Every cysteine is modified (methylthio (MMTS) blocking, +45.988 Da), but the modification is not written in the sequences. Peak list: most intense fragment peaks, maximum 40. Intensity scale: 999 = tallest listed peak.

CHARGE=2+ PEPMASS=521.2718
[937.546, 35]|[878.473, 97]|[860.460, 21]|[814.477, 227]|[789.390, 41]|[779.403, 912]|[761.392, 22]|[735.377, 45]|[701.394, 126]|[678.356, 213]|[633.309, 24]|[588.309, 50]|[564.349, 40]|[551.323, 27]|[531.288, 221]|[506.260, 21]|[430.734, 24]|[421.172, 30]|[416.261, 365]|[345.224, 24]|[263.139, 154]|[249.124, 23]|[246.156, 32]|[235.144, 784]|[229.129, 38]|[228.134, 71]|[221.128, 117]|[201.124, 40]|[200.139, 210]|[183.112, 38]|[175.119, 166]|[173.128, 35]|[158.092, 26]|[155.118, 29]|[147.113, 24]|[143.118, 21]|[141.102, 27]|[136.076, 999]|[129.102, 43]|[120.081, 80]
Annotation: 175.119 y1 +R, 246.156 y2 +A, 416.261 y4 +GI, 531.288 y5 +D, 678.356 y6 +F, 779.403 y7 +T, 878.473 y8 +V, 263.139 b2 +YV, 158.092 y1-17, 229.129 y2-17, 761.392 y7-18, 860.460 y8-18, 430.734 y8-18^2, 235.144 a2, 173.128 VT-28 internal, 183.112 VT-18 internal, 201.124 VT internal, 221.128 TF-28 internal, 249.124 TF internal, 421.172 TFDG internal, 120.081 immonium F, 136.076 immonium Y
Best match: YVTFDGIAR (confidence 0.99)
Monoisotopic mass: 1040.5291 Da
Error: -0.0 ppm
Source protein: NAD-dependent epimerase/dehydratase domain-containing protein (AXG93_3822s1230, A0A176WJZ0)
Residues: 316-324
Measured neutral mass: 1040.529 Da
Order taken from the database: G6-I7
Another precursor seems to contribute: NILLNEGIR, 2+, precursor 521.30. Ions: 228.134 b2, 345.224 y3, 588.309 y5, 701.394 y6, 814.477 y7

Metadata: Species: Marchantia polymorpha. enzyme=trypsin. The fragmentation method was HCD, and the measurements were made on Orbitrap Exploris 480.